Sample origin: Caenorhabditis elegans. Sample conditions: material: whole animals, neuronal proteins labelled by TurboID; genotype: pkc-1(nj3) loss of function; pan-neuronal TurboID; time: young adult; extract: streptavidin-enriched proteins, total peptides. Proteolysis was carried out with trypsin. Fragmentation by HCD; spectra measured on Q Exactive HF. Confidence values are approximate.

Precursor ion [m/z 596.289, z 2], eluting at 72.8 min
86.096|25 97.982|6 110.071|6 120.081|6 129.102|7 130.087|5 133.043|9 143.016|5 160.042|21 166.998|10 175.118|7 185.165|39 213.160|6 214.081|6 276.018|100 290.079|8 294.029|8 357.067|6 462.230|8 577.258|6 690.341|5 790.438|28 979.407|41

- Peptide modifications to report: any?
  Yes, report carbamidomethylation on C3.

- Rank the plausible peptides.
  LVC[Carbamidomethyl]ELDSAER [almost certain]

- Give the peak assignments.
  175.118 y1 +R | 462.230 y4 +SAE | 577.258 y5 +D | 690.341 y6 +L | 979.407 y8 +C[Carbamidomethyl]E | 213.160 b2 +LV | 185.165 a2 | 86.096 imm(L/I) | 133.043 imm(C(cam))

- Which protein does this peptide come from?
  SH3 domain-containing GRB2-like protein (dnbp-1, G5ECK4), residues 705 to 714.

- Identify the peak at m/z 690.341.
  Assignment for m/z 690.341: y6, i.e. the last 6 residues (LDSAER), charge 1+.